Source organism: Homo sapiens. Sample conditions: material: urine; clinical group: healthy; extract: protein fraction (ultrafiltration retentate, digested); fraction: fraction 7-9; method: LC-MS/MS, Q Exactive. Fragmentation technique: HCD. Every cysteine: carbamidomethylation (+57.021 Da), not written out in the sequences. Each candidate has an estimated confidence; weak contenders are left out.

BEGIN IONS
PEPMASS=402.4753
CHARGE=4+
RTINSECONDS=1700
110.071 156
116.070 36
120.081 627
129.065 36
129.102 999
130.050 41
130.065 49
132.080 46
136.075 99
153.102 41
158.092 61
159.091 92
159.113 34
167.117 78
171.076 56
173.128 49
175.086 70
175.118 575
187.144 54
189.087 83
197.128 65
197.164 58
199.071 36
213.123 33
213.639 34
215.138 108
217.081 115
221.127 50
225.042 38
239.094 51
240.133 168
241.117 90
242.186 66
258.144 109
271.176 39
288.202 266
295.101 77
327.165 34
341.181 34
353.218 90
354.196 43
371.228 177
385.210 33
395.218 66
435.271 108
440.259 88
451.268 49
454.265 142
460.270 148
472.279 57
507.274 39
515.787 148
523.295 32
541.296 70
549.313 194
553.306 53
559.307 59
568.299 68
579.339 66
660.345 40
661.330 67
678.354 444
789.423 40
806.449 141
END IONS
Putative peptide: KELTSELKENFIR [very strong]
Elemental formula: C71H119N19O23 | Precursor mass error: -0.3 ppm | Intensity explained: 63% | Protein match: Neutrophil gelatinase-associated lipocalin (LCN2, P80188) | Neutral mass: 1605.872 Da | Stretches of unproven order: K1-E2
Explained peaks: imm. F (120.081) | y1-17 (158.092) | int. TS-18 (171.076) | y1 (175.118) | int. LT-28 (187.144) | int. TS (189.087) | int. LT-18 (197.128) | int. SE-18 (199.071) | int. LT (215.138) | int. SE (217.081) | b2-18 (240.133) | b2-17 (241.117) | int. LK (242.186) | b2 (258.144) | y2-17 (271.176) | y2 (288.202) | b3-18 (353.218) | b3 (371.228) | y6-17^2+ (395.218) | y3 (435.271) | y7-18^2+ (451.268) | b4-18 (454.265) | y7^2+ (460.270) | b4 (472.279) | y8-18^2+ (515.787) | b5-18 (541.296) | y4 (549.313) | b5 (559.307) | b11^2+ (660.345) | y5-17 (661.330) | y5 (678.354) | y6-17 (789.423) | y6 (806.449)